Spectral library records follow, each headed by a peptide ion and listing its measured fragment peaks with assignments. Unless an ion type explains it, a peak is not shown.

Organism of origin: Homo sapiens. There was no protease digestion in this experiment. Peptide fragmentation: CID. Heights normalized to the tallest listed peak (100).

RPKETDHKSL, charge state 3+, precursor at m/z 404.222
132.102	6	y1
201.123	9	y2-H2O
219.134	24	y2
242.647	18	y4 2+
254.161	45	b2
256.153	6	b4 2+
266.161	6	internal HK
341.680	7	y6-H2O 2+
347.229	7	y3
350.685	22	y6 2+
355.186	7	b6-H2O 2+
364.189	27	b6 2+
382.256	26	b3
432.721	24	b7 2+
466.279	7	y4-H2O
479.257	5	y8 2+
484.287	31	y4
487.762	52	b8-H2O 2+
496.767	100	b8 2+
511.300	26	b4
527.783	9	y9 2+
531.278	18	b9-H2O 2+
540.283	63	b9 2+
599.315	8	y5
727.373	21	b6
Est. probability: 99%

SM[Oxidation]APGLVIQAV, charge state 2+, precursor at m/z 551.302
235.075	8	b2
300.155	6	y3-NH3
306.111	43	b3
317.181	13	y3
430.265	100	y4
529.333	75	y5
573.270	91	b6
672.339	100	b7
785.423	27	b8
796.490	69	y8
913.479	12	b9
Est. probability: 99%

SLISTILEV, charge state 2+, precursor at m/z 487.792
173.128	5	a2
201.123	6	b2
229.118	31	y2-H2O
247.128	18	y2
314.206	8	b3
360.213	81	y3
574.344	4	y5
597.360	15	b6-H2O
615.371	68	b6
661.378	24	y6
710.446	13	b7-H2O
728.457	45	b7
774.457	8	y7
839.486	18	b8-H2O
857.497	100	b8
Est. probability: 99%